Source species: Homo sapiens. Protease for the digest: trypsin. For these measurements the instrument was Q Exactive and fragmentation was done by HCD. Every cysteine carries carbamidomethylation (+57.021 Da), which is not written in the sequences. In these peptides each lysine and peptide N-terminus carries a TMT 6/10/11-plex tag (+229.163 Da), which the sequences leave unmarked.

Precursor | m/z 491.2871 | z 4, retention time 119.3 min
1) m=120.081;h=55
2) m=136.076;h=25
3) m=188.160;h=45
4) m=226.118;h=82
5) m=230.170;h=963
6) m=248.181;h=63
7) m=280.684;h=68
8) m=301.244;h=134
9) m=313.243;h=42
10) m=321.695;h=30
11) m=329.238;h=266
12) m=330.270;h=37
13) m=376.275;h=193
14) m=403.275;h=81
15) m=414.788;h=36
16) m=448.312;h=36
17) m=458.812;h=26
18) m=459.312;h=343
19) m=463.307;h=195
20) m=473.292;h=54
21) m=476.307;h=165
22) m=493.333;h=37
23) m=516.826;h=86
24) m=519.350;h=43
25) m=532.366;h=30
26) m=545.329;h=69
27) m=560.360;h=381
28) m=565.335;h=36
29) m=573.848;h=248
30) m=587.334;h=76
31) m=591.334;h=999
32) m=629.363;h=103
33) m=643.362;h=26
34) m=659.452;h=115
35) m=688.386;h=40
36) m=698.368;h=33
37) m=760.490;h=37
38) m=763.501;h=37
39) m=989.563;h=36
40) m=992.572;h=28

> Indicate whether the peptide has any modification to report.
No.

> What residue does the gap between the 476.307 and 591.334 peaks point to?
Observed 115.027, residue mass 115.027, matched to aspartate (D).

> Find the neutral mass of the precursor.
The value is 1961.119 Da, the product of (m/z − 1.00728) and 4.

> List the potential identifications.
#1 VFDPQNDKPSK | 0.99

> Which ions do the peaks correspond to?
m/z 376.275: y1
m/z 463.307: y2
m/z 560.360: y3
m/z 280.684: y3^2
m/z 459.312: y4^2
m/z 516.826: y5^2
m/z 573.848: y6^2
m/z 329.238: b1
m/z 476.307: b2
m/z 591.334: b3
m/z 688.386: b4
m/z 565.335: y6-NH3^2
m/z 629.363: y7-NH3^2
m/z 301.244: a1
m/z 448.312: a2
m/z 226.118: PQ internal
m/z 473.292: DK internal
m/z 587.334: NDK internal
m/z 120.081: imm. F
m/z 230.170: whole tag

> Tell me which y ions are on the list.
y1, y2, y3, y4, y5 and y6.

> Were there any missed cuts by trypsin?
Zero missed sites.

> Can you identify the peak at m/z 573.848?
The identity of the m/z 573.848 peak is y6^2: the last 6 residues (NDKPSK), charge 2+.

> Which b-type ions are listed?
b1, b2, b3 and b4.